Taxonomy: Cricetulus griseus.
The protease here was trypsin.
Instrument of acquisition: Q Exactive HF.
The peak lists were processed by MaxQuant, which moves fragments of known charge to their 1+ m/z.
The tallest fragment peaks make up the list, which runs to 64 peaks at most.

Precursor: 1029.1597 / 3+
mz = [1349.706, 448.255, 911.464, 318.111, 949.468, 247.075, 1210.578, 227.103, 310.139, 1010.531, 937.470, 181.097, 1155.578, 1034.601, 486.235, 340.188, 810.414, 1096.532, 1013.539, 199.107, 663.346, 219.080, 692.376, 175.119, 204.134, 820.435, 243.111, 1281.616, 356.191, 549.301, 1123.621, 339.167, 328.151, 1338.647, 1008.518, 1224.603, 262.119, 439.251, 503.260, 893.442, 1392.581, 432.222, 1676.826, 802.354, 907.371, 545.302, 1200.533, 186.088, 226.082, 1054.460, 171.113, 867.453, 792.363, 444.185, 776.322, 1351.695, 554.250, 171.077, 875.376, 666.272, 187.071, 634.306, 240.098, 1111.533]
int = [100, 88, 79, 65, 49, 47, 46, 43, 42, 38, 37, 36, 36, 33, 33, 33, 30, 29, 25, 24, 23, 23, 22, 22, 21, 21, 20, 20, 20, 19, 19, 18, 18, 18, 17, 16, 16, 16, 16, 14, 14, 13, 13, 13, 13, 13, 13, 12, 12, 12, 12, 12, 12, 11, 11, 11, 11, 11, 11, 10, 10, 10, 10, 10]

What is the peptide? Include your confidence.
QNLFMGEEQFNAPTEPELVTFNTPFGK [99%]

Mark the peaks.
* 204.134 = y2 +GK
* 448.255 = y4 +PF
* 549.301 = y5 +T
* 663.346 = y6 +N
* 810.414 = y7 +F
* 911.464 = y8 +T
* 1010.531 = y9 +V
* 1123.621 = y10 +L
* 1349.706 = y12 +PE
* 243.111 = b2 +QN
* 356.191 = b3 +L
* 503.260 = b4 +F
* 634.306 = b5 +M
* 893.442 = y8-H2O
* 226.082 = b2-NH3
* 339.167 = b3-NH3
* 486.235 = b4-NH3
* 802.354 = b7-H2O
* 1392.581 = b12-NH3
* 310.139 = int PTE-H2O
* 318.111 = int MGE
* 328.151 = int PTE
* 340.188 = int PEL